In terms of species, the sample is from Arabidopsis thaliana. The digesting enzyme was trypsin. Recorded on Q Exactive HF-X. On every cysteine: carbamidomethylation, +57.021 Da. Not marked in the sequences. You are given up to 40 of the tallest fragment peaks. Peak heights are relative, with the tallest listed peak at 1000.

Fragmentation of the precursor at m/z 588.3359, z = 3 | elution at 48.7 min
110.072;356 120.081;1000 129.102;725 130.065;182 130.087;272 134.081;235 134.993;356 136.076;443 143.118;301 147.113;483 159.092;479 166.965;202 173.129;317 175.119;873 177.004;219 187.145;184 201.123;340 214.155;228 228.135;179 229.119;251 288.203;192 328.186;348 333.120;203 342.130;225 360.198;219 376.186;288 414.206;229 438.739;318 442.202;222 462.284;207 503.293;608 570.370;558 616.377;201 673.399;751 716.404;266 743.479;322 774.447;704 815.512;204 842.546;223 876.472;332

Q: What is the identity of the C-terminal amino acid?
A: R (arginine).

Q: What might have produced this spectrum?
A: KPVHWLDITGLSQLR, near certain, 99%

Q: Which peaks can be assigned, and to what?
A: imm H = 110.072, imm W = 159.092, y(1) = 175.119, y(2) = 288.203, b(7)++ = 438.739, b(4) = 462.284, y(4) = 503.293, y(5) = 616.377, y(6) = 673.399, y(7) = 774.447, b(7) = 876.472

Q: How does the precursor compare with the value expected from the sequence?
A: That is an error of -1.8 ppm, since the calculated m/z is 588.3369.